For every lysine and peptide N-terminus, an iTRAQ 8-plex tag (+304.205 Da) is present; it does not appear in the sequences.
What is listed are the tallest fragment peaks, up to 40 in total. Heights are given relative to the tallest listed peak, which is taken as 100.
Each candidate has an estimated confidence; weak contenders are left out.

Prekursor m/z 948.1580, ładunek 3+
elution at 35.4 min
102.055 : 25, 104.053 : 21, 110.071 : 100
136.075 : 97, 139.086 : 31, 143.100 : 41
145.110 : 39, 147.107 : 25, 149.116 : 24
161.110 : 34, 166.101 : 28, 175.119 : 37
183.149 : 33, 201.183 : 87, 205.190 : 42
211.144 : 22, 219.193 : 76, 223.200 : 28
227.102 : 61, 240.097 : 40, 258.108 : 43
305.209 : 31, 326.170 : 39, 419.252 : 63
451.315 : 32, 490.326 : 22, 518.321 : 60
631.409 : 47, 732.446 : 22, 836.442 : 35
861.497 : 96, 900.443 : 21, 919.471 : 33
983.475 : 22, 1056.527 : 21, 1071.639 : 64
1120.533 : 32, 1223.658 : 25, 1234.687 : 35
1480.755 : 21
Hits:
1. NVITEPIYPEVVHM[+15.9949]FAVNM[+15.9949]FR - 90%
Formula: C123[13C]7H200N31[15N]O35S2 | Theoretical neutral mass: 2841.4500 Da | Error: +0.7 ppm | Share of listed intensity explained: 58% | Bonds covered: 9 of 20 | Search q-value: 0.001
Annotated peaks: 175.119: y1+ | 900.443: y7+ | 419.252: b1+ | 518.321: b2+ | 631.409: b3+ | 732.446: b4+ | 861.497: b5+ | 1071.639: b7+ | 1234.687: b8+ | 836.442: y7-CH4SO+ | 983.475: y8-CH4SO+ | 1120.533: y9-CH4SO+ | 490.326: a2+ | 183.149: PI-CO internal | 211.144: PI internal | 227.102: EP internal | 326.170: PEV internal | 102.055: Imm-E | 104.053: Imm-M | 110.071: Imm-H | 136.075: Imm-Y

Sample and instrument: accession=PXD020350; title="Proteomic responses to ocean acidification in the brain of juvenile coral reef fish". Source species: Acanthochromis polyacanthus. Experimental condition: material: whole brain; time: juvenile, 5 weeks old; extract: protein, tryptic peptides, SCX fractionated; mixed channels: control and elevated CO2 (short-term, long-term, inter-generational) for sensitive and tolerant parental phenotypes. Enzymatic digestion was performed using trypsin. What were the spectra measured on? Q Exactive HF.